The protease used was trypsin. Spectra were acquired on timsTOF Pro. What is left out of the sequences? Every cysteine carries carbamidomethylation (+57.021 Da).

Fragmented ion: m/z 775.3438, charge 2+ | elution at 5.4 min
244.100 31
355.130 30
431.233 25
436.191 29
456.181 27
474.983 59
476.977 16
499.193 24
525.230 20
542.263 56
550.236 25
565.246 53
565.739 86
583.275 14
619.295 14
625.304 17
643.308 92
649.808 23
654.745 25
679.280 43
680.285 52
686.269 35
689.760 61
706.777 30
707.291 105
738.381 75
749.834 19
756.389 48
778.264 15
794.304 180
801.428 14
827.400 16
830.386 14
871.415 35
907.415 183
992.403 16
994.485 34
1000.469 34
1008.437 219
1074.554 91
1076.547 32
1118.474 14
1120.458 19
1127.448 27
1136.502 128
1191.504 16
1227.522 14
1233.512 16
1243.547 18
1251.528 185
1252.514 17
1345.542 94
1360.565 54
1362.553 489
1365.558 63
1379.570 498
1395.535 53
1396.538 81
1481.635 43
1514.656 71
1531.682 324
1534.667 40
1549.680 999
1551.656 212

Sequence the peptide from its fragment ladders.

For the precursor at m/z 775.3438 in charge state 2+, the neutral mass is 1548.673 Da.

Here is the y series, read from the C-terminus and starting from water plus a proton (19.018):
y? 436.191: +417.173 = residues left unassigned
y? 550.236: +114.045 = N
y? 679.280: +129.044 = E
y? 794.304: +115.024 = D
y? 1008.437: +214.133 = a gap, perhaps L/I + T
y? 1136.502: +128.065 = Q
y? 1251.528: +115.026 = D
y? 1379.570: +128.042 = Q
MH+ exceeds the last y ion by 170.11, corresponding to a gap, perhaps A + V, or G + L/I

b-ion series, N-terminus onward, starting at 1.007 (a proton):
b? 542.263: +541.256 = residues left unassigned
b? 643.308: +101.045 = T
b? 756.389: +113.081 = L/I
b? 871.415: +115.026 = D
b? 1000.469: +129.054 = E
b? 1243.547: +243.078 = a gap, perhaps D + Q, or E + N
Step from the final b ion to the whole peptide (MH+ - H2O): 288.12 = a gap, perhaps C(+57.02) + K

Between the cleavages of b 1243.547 and y 436.191, by the precursor mass: 129.05 = E

So far the sequence reads {170.11}QDQTLDENE{288.12}, with masses in place of the unread parts. Each L may be isoleucine.

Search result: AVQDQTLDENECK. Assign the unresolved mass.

AV accounts for the 170.11 gap (calc. 170.106).
C(cam)K accounts for the 288.12 gap (calc. 288.126).
Calculated mass 1548.673 Da; observed 1548.673 Da.

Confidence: confident
Fragment ions: {"y3": 436.191, "y4": 550.236, "y5": 679.280, "y6": 794.304, "y8": 1008.437, "y9": 1136.502, "y10": 1251.528, "y11": 1379.570, "b5": 542.263, "b6": 643.308, "b7": 756.389, "b8": 871.415, "b9": 1000.469, "b11": 1243.547, "y9-H2O": 1118.474, "y10-H2O": 1233.512, "y11-NH3": 1362.553, "b5-NH3": 525.230, "b6-H2O": 625.304, "b7-H2O": 738.381}